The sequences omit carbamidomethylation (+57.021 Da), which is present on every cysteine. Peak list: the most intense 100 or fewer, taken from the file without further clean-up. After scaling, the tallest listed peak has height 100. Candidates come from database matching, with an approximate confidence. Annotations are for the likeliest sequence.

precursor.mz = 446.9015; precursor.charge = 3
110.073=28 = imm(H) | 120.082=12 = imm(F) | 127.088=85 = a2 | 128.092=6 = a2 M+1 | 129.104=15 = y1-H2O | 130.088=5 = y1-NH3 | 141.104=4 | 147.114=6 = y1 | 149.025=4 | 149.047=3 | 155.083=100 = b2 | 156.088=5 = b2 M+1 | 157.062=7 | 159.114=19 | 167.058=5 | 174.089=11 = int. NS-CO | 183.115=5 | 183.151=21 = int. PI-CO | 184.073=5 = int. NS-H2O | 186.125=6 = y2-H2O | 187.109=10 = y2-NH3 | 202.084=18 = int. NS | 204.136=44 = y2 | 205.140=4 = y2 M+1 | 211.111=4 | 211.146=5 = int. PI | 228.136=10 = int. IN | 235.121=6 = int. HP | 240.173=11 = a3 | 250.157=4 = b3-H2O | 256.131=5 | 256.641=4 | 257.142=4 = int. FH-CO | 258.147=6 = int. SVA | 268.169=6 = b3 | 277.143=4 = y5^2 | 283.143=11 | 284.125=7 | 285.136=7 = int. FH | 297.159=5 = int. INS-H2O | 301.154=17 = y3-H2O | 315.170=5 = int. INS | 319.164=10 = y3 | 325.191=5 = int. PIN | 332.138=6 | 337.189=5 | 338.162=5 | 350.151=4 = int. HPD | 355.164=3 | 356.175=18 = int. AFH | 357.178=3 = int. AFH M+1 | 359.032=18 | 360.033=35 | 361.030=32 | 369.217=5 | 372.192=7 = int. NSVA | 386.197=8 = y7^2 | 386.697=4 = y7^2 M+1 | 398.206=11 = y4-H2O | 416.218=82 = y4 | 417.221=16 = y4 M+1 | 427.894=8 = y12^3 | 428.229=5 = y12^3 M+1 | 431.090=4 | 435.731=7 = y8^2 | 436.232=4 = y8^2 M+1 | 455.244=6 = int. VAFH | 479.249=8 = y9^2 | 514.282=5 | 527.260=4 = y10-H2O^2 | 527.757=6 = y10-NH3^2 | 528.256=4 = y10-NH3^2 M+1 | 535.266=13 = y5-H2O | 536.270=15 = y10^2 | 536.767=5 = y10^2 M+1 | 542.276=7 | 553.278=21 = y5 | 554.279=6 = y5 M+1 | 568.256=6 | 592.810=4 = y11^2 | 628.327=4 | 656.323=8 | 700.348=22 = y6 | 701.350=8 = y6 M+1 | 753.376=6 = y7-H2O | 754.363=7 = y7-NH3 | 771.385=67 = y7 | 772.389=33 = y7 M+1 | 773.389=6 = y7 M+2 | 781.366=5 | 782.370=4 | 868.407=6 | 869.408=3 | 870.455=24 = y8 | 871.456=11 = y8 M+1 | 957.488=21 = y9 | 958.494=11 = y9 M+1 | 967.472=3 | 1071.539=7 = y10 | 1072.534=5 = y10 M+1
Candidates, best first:
  GPINSVAFHPDGK | 99%
PTMs: none; Theoretical neutral mass: 1337.6728 Da; Explained intensity: 80%; Protein: Eukaryotic translation initiation factor 3 subunit I (EIF3I, Q13347); Organism: Homo sapiens; Order taken from the database: none

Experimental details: Sampled organism(s): Homo sapiens. Fragmentation: HCD.